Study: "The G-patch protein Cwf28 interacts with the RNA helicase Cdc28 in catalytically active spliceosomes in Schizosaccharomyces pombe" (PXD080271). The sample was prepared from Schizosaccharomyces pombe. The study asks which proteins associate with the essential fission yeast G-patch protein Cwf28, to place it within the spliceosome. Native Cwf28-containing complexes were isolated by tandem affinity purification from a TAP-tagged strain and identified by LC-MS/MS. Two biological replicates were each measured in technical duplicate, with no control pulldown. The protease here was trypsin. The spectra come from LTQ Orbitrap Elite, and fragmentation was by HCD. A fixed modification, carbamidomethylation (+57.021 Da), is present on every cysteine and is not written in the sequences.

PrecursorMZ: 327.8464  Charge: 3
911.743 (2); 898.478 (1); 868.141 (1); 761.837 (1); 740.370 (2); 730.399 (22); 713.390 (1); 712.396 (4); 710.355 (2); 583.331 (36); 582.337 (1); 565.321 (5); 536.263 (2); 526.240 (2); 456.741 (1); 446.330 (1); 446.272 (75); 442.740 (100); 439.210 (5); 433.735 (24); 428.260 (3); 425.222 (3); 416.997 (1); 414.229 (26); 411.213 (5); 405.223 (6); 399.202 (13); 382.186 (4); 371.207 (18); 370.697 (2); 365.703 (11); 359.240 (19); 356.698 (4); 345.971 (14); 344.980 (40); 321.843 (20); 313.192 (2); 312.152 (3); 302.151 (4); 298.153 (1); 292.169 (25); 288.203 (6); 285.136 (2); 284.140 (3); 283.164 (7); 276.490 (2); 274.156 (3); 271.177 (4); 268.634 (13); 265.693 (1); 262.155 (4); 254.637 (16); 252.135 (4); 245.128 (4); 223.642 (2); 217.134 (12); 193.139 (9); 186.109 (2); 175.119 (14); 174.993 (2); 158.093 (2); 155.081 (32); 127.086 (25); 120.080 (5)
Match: PGPFHSALR (confident)
PTMs: none
Calculated monoisotopic mass: 980.5192 Da
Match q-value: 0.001
Protein's organism: Schizosaccharomyces pombe
Measured neutral mass: 980.517 Da
Order not shown by the fragments: none
Ion assignments:
911.743 (2) = n/a; 898.478 (1) = n/a; 868.141 (1) = n/a; 761.837 (1) = n/a; 740.370 (2) = n/a; 730.399 (22) = y6; 713.390 (1) = n/a; 712.396 (4) = n/a; 710.355 (2) = n/a; 583.331 (36) = y5; 582.337 (1) = n/a; 565.321 (5) = y5-H2O; 536.263 (2) = b5; 526.240 (2) = n/a; 456.741 (1) = n/a; 446.330 (1) = n/a; 446.272 (75) = y4; 442.740 (100) = y8(2+); 439.210 (5) = int(GPFH); 433.735 (24) = y8-H2O(2+); 428.260 (3) = y4-H2O; 425.222 (3) = n/a; 416.997 (1) = n/a; 414.229 (26) = y7(2+); 411.213 (5) = n/a; 405.223 (6) = y7-H2O(2+); 399.202 (13) = b4; 382.186 (4) = int(PFH); 371.207 (18) = a4; 370.697 (2) = n/a; 365.703 (11) = y6(2+); 359.240 (19) = y3; 356.698 (4) = y6-H2O(2+); 345.971 (14) = n/a; 344.980 (40) = n/a; 321.843 (20) = precursor-H2O(3+); 313.192 (2) = n/a; 312.152 (3) = b6(2+); 302.151 (4) = int(GPF); 298.153 (1) = n/a; 292.169 (25) = y5(2+); 288.203 (6) = y2; 285.136 (2) = int(FH); 284.140 (3) = n/a; 283.164 (7) = y5-H2O(2+); 276.490 (2) = y7(3+); 274.156 (3) = n/a; 271.177 (4) = y2-NH3; 268.634 (13) = b5(2+); 265.693 (1) = n/a; 262.155 (4) = n/a; 254.637 (16) = n/a; 252.135 (4) = b3; 245.128 (4) = int(PF); 223.642 (2) = y4(2+); 217.134 (12) = int(PF-CO); 193.139 (9) = n/a; 186.109 (2) = n/a; 175.119 (14) = y1; 174.993 (2) = n/a; 158.093 (2) = y1-NH3; 155.081 (32) = b2; 127.086 (25) = a2; 120.080 (5) = F immonium